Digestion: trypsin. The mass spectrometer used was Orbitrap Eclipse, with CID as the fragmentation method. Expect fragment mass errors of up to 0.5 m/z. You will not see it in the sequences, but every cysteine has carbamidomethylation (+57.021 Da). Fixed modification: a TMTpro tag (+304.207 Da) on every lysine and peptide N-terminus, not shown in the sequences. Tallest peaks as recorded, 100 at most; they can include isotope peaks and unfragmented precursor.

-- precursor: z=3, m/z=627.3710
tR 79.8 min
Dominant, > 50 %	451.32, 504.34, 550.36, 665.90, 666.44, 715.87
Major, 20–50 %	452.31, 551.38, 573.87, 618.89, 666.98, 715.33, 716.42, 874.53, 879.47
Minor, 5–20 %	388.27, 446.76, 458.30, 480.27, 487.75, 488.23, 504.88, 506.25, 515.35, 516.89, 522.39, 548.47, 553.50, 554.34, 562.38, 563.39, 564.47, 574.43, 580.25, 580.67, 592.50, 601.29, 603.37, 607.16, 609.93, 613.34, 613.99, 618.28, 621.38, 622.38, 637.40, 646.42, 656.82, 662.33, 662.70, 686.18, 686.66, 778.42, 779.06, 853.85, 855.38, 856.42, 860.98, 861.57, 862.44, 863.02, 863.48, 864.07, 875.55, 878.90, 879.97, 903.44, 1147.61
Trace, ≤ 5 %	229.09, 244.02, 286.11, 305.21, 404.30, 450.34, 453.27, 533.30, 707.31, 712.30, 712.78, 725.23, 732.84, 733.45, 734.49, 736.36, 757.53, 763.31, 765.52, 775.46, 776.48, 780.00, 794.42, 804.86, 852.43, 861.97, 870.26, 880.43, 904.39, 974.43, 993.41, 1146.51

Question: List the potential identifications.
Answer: LDELQAGDLAVK, confident

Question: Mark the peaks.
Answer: 451.32 [y1]; 550.36 [y2]; 621.38 [y3]; 734.49 [y4]; 553.50 [y8^2]; 609.93 [y9^2]; 662.33 [b3]; 775.46 [b4]; 903.44 [b5]; 974.43 [b6]; 487.75 [b6^2]; 1146.51 [b8]; 573.87 [b8^2]; 665.90 [b10^2]; 715.87 [b11^2]; 716.42 [y4-H2O]; 480.27 [y7-H2O^2]; 452.31 [y1 M+1]; 551.38 [y2 M+1]; 622.38 [y3 M+1]

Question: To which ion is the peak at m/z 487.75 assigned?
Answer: That's b6^2 at m/z 487.75, in other words the first 6 residues (LDELQA), charge 2+.

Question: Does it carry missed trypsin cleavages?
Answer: No missed cleavages.

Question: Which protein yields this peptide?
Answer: Tetratricopeptide repeat protein (J4032_33620, A0ABY3WUH3), residues 547 to 558; the same sequence is also encoded elsewhere (other genes: 1).